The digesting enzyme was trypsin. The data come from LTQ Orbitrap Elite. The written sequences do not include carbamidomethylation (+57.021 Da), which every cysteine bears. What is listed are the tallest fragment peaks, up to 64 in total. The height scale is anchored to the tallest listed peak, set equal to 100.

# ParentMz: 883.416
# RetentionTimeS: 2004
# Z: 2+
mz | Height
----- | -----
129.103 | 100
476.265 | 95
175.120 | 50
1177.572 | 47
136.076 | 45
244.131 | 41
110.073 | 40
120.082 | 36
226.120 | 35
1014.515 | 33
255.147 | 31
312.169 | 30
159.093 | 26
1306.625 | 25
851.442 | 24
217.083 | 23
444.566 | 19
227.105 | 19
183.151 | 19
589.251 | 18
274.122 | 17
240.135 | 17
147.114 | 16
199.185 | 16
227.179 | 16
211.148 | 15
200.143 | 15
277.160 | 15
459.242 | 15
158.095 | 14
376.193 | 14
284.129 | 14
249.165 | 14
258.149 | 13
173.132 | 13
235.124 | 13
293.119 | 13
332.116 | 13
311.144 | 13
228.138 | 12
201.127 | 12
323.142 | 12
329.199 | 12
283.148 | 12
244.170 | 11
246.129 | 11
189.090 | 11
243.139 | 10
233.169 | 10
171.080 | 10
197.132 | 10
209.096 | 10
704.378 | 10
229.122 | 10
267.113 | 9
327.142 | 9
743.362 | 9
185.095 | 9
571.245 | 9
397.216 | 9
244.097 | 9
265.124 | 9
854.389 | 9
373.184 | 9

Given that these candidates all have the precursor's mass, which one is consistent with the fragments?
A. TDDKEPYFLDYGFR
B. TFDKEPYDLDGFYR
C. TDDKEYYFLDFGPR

Option C. Ion types: b and y; matched: 5 for A, 1 for B and 10 for C.

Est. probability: 99%
Annotation:
m/z 175.120: y_1
m/z 329.199: y_3
m/z 476.265: y_4
m/z 704.378: y_6
m/z 851.442: y_7
m/z 1014.515: y_8
m/z 1177.572: y_9
m/z 1306.625: y_10
m/z 217.083: b_2
m/z 332.116: b_3
m/z 589.251: b_5
m/z 158.095: y_1-NH3
m/z 255.147: y_2-NH3
m/z 312.169: y_3-NH3
m/z 459.242: y_4-NH3
m/z 571.245: b_5-H2O
m/z 189.090: a_2
m/z 229.122: int(LD)
m/z 244.131: int(DK)
m/z 283.148: int(YF-CO)
m/z 311.144: int(YF)
m/z 120.082: imm. F
m/z 136.076: imm. Y